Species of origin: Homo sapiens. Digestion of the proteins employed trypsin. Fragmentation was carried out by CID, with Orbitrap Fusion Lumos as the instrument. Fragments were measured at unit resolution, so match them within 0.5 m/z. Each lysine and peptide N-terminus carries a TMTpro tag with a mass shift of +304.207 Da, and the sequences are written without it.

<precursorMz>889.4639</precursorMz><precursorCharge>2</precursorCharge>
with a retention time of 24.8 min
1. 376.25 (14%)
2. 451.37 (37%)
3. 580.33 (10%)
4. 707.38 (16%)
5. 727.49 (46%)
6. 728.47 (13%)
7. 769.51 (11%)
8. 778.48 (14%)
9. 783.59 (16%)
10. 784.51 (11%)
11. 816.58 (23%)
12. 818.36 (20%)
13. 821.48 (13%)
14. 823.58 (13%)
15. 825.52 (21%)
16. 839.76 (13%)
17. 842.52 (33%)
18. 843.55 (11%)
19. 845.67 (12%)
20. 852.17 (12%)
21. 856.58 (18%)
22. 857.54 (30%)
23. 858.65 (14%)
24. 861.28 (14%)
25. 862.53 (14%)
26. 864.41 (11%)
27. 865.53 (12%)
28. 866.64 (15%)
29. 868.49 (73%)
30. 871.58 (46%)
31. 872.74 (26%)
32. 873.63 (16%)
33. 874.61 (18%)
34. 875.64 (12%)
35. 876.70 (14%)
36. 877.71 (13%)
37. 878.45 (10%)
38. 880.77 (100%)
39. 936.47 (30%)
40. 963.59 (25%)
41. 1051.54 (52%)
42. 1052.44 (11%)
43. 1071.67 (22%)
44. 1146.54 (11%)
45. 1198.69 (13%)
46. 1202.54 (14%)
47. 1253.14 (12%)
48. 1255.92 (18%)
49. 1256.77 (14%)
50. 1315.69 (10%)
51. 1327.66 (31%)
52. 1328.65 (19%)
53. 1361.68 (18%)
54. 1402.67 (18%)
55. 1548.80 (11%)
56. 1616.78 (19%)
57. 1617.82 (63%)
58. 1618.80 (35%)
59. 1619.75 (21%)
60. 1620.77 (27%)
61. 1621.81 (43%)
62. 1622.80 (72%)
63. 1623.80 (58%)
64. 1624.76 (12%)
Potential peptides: {"ASLMNDDFEK": "near certain"}
Modifications: only the fixed ones; Elemental formula: C65[13C]14H126N14[15N]4O25S; Calculated mass: 1776.9213 Da; Precursor error: -4.5 ppm; Share of listed intensity explained: 36%; Source protein: Protein kinase C and casein kinase substrate in neurons protein 2 (PACSIN2, Q9UNF0); Protein positions: 102-111; Taxon: Homo sapiens; Observed mass: 1776.913 Da
Assignments:
m/z 451.37: y1
m/z 580.33: y2
m/z 727.49: y3
m/z 842.52: y4
m/z 1071.67: y6
m/z 1202.54: y7
m/z 1315.69: y8
m/z 1402.67: y9
m/z 376.25: b1
m/z 707.38: b4
m/z 821.48: b5
m/z 936.47: b6
m/z 1051.54: b7
m/z 1198.69: b8
m/z 1327.66: b9
m/z 825.52: y4-NH3
m/z 880.77: p-H2O++
m/z 728.47: y3 13C
m/z 843.55: y4 13C
m/z 1052.44: b7 13C
m/z 1328.65: b9 13C